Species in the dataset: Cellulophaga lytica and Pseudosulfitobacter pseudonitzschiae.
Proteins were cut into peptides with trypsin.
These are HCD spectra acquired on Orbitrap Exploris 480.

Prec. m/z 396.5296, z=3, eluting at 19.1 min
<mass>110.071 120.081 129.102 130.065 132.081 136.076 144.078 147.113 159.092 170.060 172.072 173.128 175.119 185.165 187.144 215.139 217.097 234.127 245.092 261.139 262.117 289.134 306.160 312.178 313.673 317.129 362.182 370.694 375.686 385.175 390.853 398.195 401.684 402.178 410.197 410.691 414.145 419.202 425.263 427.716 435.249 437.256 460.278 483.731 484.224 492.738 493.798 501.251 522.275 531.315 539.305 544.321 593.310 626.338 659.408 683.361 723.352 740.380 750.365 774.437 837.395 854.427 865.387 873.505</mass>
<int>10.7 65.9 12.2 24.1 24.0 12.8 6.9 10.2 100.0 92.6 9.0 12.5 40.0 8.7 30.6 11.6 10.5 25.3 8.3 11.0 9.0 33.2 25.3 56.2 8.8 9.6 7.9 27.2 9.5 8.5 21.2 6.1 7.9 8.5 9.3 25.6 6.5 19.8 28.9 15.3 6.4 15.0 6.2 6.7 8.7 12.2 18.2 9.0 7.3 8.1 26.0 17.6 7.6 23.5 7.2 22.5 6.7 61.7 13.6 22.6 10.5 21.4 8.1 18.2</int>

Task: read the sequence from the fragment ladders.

For the precursor at m/z 396.5296 in charge state 3+, the neutral mass is 1186.567 Da.

y ladder, read from the C-terminal end, beginning with water plus a proton (19.018):
y1 175.119: +156.101 = R
y2 312.178: +137.059 = H
y3 425.263: +113.085 = L/I
y4 539.305: +114.042 = N
y5 626.338: +87.033 = S
y6 683.361: +57.023 = G
y7 740.380: +57.019 = G
y8 854.427: +114.047 = N
Between the last y ion and the whole peptide (MH+): 333.15 = a mass that would fit F + W

From these steps alone: (333.15 Da)NGGSNLHR. Leu and Ile weigh the same, so both are written L.

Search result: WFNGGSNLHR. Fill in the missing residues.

333.15 Da is WF, whose residues add up to 333.148.
The peptide's calculated mass is 1186.563 Da.

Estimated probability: 99%
Fragment assignments: 110.071: H immonium, 120.081: F immonium, 144.078: internal NG-CO, 159.092: W immonium, 172.072: internal NG, 175.119: y1, 306.160: a2, 312.178: y2, 313.673: y5^2, 362.182: y7-NH3^2, 370.694: y7^2, 390.853: prec-NH3^3, 419.202: y8-NH3^2, 425.263: y3, 427.716: y8^2, 492.738: y9-NH3^2, 501.251: y9^2, 522.275: y4-NH3, 539.305: y4, 626.338: y5, 683.361: y6, 723.352: y7-NH3, 740.380: y7, 837.395: y8-NH3, 854.427: y8
Looks chimeric with: VTLVDKAALEK, charge 3, m/z 396.24; its peaks: 147.113: y1, 460.278: y4, 531.315: y5, 659.408: y6, 774.437: y7, 873.505: y8